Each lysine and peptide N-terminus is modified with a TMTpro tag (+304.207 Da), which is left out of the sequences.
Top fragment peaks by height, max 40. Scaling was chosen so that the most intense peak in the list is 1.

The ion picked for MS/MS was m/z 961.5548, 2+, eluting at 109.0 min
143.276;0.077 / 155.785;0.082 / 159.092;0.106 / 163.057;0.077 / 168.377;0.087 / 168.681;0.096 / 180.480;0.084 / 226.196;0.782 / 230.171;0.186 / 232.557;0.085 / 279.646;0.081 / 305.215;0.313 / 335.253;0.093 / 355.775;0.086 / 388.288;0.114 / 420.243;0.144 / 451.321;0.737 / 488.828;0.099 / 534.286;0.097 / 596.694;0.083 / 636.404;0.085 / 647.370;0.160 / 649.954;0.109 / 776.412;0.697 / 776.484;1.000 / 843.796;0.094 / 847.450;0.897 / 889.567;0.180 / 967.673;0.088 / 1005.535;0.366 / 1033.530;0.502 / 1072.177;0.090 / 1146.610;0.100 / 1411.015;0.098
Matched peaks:
* 776.484 = y4
* 847.450 = b6
* 451.321 = y1
* 776.412 = b5
* 1033.530 = b7
* 1005.535 = a7
* 305.215 = intact tag
* 889.567 = y5
* 647.370 = b4
* 420.243 = b1
* 159.092 = immonium W
* 1146.610 = b8
* 534.286 = b3
Candidate sequences:
1. DGGLEAWLPLDK (very strong)
Elemental formula: C76[13C]14H142N16[15N]4O25 | Error: +7.5 ppm | Intensity explained: 66% | Backbone bonds with an ion: 8 of 11 | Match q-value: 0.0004 | Neutral mass: 1921.095 Da | Residues whose order the peaks leave open: P9-D11

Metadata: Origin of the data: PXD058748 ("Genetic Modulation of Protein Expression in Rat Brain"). Sample species: Rattus norvegicus. Experimental condition: material: whole brain. The protease here was trypsin. Instrument = Orbitrap Fusion; fragmentation = HCD.